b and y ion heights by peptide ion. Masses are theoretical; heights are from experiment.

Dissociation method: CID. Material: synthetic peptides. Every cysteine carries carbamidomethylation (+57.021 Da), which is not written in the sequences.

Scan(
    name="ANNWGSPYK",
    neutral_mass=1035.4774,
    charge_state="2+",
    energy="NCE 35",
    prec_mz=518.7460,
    ms2=[
    (147.113, 1, "y1"),
    (186.087, 18, "b2"),
    (300.130, 13, "b3"),
    (310.176, 4, "y2"),
    (369.184, 1, "y6++"),
    (407.229, 48, "y3"),
    (426.206, 22, "y7++"),
    (483.227, 12, "y8++"),
    (486.210, 36, "b4"),
    (494.261, 29, "y4"),
    (543.231, 7, "b5"),
    (551.282, 100, "y5"),
    (630.263, 11, "b6"),
    (737.362, 43, "y6"),
    (851.405, 58, "y7"),
    (890.379, 7, "b8"),
    (965.448, 1, "y8")
]
)

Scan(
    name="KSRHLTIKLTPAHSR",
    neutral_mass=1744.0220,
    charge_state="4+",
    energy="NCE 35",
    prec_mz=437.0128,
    ms2=[
    (157.421, 1, "y4+++"),
    (170.436, 1, "b4+++"),
    (175.119, 6, "y1"),
    (200.109, 16, "y3++"),
    (208.131, 1, "b5+++"),
    (216.134, 1, "b2"),
    (223.454, 3, "y6+++"),
    (235.627, 1, "y4++"),
    (255.151, 2, "b4++"),
    (261.149, 1, "y7+++"),
    (262.151, 16, "y2"),
    (279.508, 1, "b7+++"),
    (284.154, 41, "y5++"),
    (303.847, 4, "y8+++"),
    (311.693, 7, "b5++"),
    (322.207, 6, "b8+++"),
    (334.677, 6, "y6++"),
    (341.542, 4, "y9+++"),
    (362.217, 5, "b6++"),
    (372.235, 9, "b3"),
    (375.224, 12, "y10+++"),
    (391.219, 5, "y7++"),
    (393.584, 18, "b10+++"),
    (399.210, 34, "y3"),
    (412.919, 14, "y11+++"),
    (418.759, 16, "b7++"),
    (425.935, 46, "b11+++"),
    (449.614, 6, "b12+++"),
    (455.267, 14, "y8++"),
    (458.605, 4, "y12+++"),
    (470.247, 14, "y4"),
    (482.806, 13, "b8++"),
    (495.300, 12, "b13+++"),
    (509.294, 8, "b4"),
    (510.639, 10, "y13+++"),
    (511.809, 12, "y9++"),
    (524.311, 10, "b14+++"),
    (562.333, 12, "y10++"),
    (567.300, 53, "y5"),
    (589.872, 100, "b10++"),
    (618.875, 2, "y11++"),
    (622.378, 3, "b5"),
    (638.398, 1, "b11++"),
    (668.347, 6, "y6"),
    (673.917, 6, "b12++"),
    (687.404, 1, "y12++"),
    (723.426, 1, "b6"),
    (742.446, 1, "b13++"),
    (765.455, 1, "y13++"),
    (781.432, 5, "y7"),
    (836.510, 3, "b7"),
    (909.526, 1, "y8"),
    (964.605, 1, "b8"),
    (1022.611, 1, "y9")
]
)

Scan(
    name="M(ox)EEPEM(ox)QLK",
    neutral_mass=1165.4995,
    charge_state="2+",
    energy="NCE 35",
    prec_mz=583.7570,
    ms2=[
    (260.197, 4, "y2"),
    (268.149, 1, "y4++"),
    (277.085, 24, "b2"),
    (332.670, 1, "y5++"),
    (381.197, 7, "y6++"),
    (388.255, 6, "y3"),
    (406.128, 52, "b3"),
    (445.718, 1, "y7++"),
    (503.181, 1, "b4"),
    (510.239, 1, "y8++"),
    (535.291, 5, "y4"),
    (632.223, 2, "b5"),
    (664.333, 2, "y5"),
    (761.386, 100, "y6"),
    (779.259, 2, "b6"),
    (890.429, 33, "y7"),
    (907.317, 3, "b7"),
    (1019.471, 3, "y8"),
    (1020.401, 9, "b8")
]
)

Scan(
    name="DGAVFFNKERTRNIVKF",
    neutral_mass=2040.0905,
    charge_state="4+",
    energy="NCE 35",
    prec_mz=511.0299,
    ms2=[
    (166.086, 15, "y1"),
    (173.056, 42, "b2"),
    (197.128, 1, "y3++"),
    (244.093, 86, "b3"),
    (259.497, 1, "y6+++"),
    (293.180, 1, "y7+++"),
    (294.181, 5, "y2"),
    (343.161, 23, "b4"),
    (345.214, 6, "y8+++"),
    (388.228, 3, "y9+++"),
    (388.865, 1, "b10+++"),
    (393.250, 3, "y3"),
    (422.547, 1, "b11+++"),
    (430.926, 2, "y10+++"),
    (439.266, 3, "y7++"),
    (440.222, 2, "b8++"),
    (474.581, 10, "b12+++"),
    (490.230, 8, "b5"),
    (504.743, 2, "b9++"),
    (512.595, 1, "b13+++"),
    (517.317, 2, "y8++"),
    (550.290, 1, "b14+++"),
    (581.838, 3, "y9++"),
    (582.793, 5, "b10++"),
    (583.313, 5, "b15+++"),
    (620.377, 32, "y5"),
    (623.688, 52, "y15+++"),
    (626.011, 100, "b16+++"),
    (637.298, 6, "b6"),
    (642.695, 38, "y16+++"),
    (645.886, 25, "y10++"),
    (702.907, 40, "y11++"),
    (711.368, 2, "b12++"),
    (751.341, 1, "b7"),
    (768.389, 15, "b13++"),
    (776.441, 29, "y12++"),
    (776.478, 29, "y6"),
    (849.976, 11, "y13++"),
    (874.466, 6, "b15++"),
    (877.525, 1, "y7"),
    (963.539, 1, "y16++"),
    (1008.479, 1, "b9")
]
)

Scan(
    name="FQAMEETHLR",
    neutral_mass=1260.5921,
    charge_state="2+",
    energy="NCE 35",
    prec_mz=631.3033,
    ms2=[
    (175.119, 1, "y1"),
    (276.134, 31, "b2"),
    (288.203, 7, "y2"),
    (328.180, 2, "y5++"),
    (347.171, 23, "b3"),
    (392.701, 1, "y6++"),
    (425.262, 12, "y3"),
    (458.221, 3, "y7++"),
    (478.212, 2, "b4"),
    (487.705, 1, "b8++"),
    (493.740, 19, "y8++"),
    (526.310, 15, "y4"),
    (544.247, 2, "b9++"),
    (557.769, 9, "y9++"),
    (607.254, 7, "b5"),
    (655.352, 17, "y5"),
    (736.297, 2, "b6"),
    (784.395, 33, "y6"),
    (837.345, 3, "b7"),
    (915.435, 35, "y7"),
    (974.404, 6, "b8"),
    (986.472, 100, "y8"),
    (1087.488, 8, "b9"),
    (1114.531, 1, "y9")
]
)

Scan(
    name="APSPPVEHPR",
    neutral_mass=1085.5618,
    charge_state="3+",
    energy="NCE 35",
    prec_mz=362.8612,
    ms2=[
    (136.589, 1, "y2++"),
    (169.097, 28, "b2"),
    (175.119, 1, "y1"),
    (205.119, 1, "y3++"),
    (256.129, 4, "b3"),
    (269.640, 1, "y4++"),
    (272.172, 3, "y2"),
    (319.174, 1, "y5++"),
    (353.182, 1, "b4"),
    (367.701, 10, "y6++"),
    (408.206, 1, "b8++"),
    (409.231, 2, "y3"),
    (416.227, 30, "y7++"),
    (459.743, 100, "y8++"),
    (508.270, 11, "y9++"),
    (538.273, 2, "y4"),
    (549.303, 1, "b6"),
    (637.342, 1, "y5"),
    (678.346, 1, "b7"),
    (734.394, 3, "y6"),
    (815.405, 1, "b8"),
    (831.447, 1, "y7")
]
)

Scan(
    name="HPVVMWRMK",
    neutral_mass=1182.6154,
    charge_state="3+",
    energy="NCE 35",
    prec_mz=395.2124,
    ms2=[
    (118.063, 1, "b2++"),
    (147.113, 9, "y1"),
    (217.132, 1, "b4++"),
    (235.119, 4, "b2"),
    (278.153, 2, "y2"),
    (282.652, 1, "b5++"),
    (310.671, 4, "y4++"),
    (334.187, 4, "b3"),
    (376.191, 8, "y5++"),
    (425.725, 6, "y6++"),
    (433.256, 11, "b4"),
    (434.254, 9, "y3"),
    (453.742, 9, "b7++"),
    (475.259, 6, "y7++"),
    (519.262, 17, "b8++"),
    (523.786, 100, "y8++"),
    (564.296, 3, "b5"),
    (620.334, 12, "y4"),
    (750.376, 1, "b6"),
    (751.374, 6, "y5"),
    (850.443, 7, "y6"),
    (949.511, 1, "y7")
]
)

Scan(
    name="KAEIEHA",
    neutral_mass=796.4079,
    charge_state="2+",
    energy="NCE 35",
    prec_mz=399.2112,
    ms2=[
    (200.139, 5, "b2"),
    (227.114, 13, "y2"),
    (286.158, 3, "b5++"),
    (329.182, 10, "b3"),
    (335.164, 4, "y6++"),
    (354.687, 53, "b6++"),
    (356.156, 100, "y3"),
    (442.266, 8, "b4"),
    (469.241, 13, "y4"),
    (571.309, 8, "b5"),
    (598.283, 4, "y5"),
    (669.320, 45, "y6"),
    (708.367, 5, "b6")
]
)